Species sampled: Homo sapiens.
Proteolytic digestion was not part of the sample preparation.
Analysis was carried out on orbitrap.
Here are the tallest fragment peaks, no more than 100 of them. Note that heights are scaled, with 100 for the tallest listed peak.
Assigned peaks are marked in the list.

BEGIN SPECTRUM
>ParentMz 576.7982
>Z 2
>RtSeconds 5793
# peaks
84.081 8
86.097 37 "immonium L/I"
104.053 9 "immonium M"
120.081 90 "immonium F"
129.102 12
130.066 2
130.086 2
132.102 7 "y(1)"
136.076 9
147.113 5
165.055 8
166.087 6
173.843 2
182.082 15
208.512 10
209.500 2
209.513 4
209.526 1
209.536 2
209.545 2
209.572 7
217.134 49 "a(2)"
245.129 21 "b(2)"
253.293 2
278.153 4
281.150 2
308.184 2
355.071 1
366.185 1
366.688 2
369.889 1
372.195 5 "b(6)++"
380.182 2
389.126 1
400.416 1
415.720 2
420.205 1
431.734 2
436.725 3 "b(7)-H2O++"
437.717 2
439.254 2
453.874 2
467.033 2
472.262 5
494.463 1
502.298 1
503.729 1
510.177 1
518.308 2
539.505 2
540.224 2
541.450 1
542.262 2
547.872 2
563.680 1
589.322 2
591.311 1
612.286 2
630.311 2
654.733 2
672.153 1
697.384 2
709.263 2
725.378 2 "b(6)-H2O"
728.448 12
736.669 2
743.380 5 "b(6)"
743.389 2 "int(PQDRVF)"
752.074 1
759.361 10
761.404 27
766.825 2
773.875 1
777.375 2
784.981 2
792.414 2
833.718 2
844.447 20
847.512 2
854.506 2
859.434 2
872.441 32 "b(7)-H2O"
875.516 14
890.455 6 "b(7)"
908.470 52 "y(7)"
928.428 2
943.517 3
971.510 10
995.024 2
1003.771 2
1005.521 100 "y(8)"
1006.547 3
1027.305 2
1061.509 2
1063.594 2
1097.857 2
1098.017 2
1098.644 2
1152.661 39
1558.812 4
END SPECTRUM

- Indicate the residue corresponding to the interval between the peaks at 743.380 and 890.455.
  The gap comes to 147.075. The residue that fits is phenylalanine (F), residue mass 147.068.

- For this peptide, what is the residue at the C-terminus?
  Residue: leucine or isoleucine (L/I).

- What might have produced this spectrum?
  FPQDRVFML
Certainty: highly likely
Competing matches: none

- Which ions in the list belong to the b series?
  b2, b6 and b7.

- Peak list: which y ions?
  y1, y7 and y8.